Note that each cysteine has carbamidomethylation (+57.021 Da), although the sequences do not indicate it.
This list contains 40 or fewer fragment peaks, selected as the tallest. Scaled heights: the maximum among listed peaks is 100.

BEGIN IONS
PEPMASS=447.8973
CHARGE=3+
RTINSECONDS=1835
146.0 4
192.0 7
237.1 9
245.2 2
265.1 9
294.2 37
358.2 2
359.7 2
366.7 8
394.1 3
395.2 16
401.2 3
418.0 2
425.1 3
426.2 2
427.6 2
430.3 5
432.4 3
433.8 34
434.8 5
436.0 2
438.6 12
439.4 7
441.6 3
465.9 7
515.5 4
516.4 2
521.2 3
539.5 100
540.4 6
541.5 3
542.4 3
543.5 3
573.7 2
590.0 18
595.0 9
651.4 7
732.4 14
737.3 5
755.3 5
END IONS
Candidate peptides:
1. YTFEVDVRANK	0.99
Modifications: none
Monoisotopic mass: 1340.6725 Da
Intensity explained: 52%
Observed mass: 1340.670 Da
Order taken from the database: V5-D6, V7-K11
Annotation: y5^2+ at 294.2 | y7^2+ at 401.2 | y8^2+ at 465.9 | y9^2+ at 539.5 | y10^2+ at 590.0 | b2 at 265.1 | b6 at 755.3 | b6-H2O at 737.3 | a2 at 237.1

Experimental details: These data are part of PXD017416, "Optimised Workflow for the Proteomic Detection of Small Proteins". Origin (species): Bacillus subtilis subsp. subtilis str. 168. Sample conditions: strain: 168 trp+; material: cells (intracellular proteins); extract: Lys-C digest; method: LTQ Orbitrap Elite, CID. Spectra were acquired by CID fragmentation. Fragment tolerance: 0.5 m/z.